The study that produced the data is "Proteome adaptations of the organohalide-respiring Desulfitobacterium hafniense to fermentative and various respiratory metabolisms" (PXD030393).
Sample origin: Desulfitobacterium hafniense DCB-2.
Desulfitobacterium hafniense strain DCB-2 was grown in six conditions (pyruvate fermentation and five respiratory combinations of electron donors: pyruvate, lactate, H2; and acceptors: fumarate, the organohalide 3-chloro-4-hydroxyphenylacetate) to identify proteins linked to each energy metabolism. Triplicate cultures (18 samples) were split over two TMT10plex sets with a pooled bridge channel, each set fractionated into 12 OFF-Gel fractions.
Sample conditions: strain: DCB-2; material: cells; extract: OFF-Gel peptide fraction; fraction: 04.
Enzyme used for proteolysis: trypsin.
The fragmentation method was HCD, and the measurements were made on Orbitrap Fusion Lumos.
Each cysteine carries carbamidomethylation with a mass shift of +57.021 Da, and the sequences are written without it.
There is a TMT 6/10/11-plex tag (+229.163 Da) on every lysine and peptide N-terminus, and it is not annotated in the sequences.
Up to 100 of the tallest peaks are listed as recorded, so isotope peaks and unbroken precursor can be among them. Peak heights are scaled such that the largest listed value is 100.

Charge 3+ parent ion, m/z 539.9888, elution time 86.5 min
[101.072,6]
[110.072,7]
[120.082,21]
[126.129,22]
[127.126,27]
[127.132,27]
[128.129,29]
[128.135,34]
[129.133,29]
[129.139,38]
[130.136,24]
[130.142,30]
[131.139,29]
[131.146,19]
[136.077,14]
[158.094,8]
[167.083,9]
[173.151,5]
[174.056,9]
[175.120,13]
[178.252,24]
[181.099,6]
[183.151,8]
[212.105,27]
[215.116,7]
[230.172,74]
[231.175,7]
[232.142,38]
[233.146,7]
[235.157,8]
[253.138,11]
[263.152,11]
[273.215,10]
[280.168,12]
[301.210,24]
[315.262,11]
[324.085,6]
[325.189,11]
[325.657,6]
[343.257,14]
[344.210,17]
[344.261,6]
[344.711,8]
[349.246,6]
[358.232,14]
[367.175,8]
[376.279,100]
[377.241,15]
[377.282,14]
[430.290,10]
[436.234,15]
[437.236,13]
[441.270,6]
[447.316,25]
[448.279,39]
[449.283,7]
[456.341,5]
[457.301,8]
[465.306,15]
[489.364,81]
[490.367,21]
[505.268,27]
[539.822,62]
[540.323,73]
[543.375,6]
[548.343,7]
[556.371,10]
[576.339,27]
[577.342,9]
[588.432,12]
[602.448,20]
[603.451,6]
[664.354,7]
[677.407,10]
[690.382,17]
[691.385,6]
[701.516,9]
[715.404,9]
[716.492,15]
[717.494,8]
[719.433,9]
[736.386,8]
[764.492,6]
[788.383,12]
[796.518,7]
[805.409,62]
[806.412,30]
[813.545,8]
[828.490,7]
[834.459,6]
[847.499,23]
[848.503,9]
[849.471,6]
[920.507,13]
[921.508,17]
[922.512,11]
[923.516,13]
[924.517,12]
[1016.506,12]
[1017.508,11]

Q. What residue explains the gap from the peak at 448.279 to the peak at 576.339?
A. The residue mass of glutamine (Q) is 128.059, which matches the gap of 128.060.

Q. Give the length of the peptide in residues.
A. Length: 10 residues.

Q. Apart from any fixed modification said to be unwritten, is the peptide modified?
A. No, none to report.

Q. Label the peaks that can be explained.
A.
* 376.279 = y1 +K
* 489.364 = y2 +L
* 602.448 = y3 +L
* 716.492 = y4 +N
* 813.545 = y5 +P
* 301.210 = b1 +A
* 448.279 = b2 +F
* 576.339 = b3 +Q
* 690.382 = b4 +N
* 805.409 = b5 +D
* 1016.506 = b7 +PN
* 796.518 = y5-NH3
* 788.383 = b5-NH3
* 273.215 = a1
* 548.343 = a3
* 325.189 = int PNL
* 101.072 = immonium Q
* 120.082 = immonium F
* 230.172 = intact tag
* 126.129 = reporter
* 127.126 = reporter
* 127.132 = reporter
* 128.129 = reporter
* 128.135 = reporter
* 129.133 = reporter
* 129.139 = reporter
* 130.136 = reporter
* 130.142 = reporter
* 131.139 = reporter
* 131.146 = reporter
* 231.175 = intact tag isotope
* 377.282 = y1 isotope
* 449.283 = b2 isotope
* 490.367 = y2 isotope
* 577.342 = b3 isotope
* 603.451 = y3 isotope
* 691.385 = b4 isotope
* 717.494 = y4 isotope
* 806.412 = b5 isotope
* 1017.508 = b7 isotope

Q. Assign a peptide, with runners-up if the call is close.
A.
1. AFQNDPNLLK (prob. 99%)

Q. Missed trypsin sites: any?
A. No.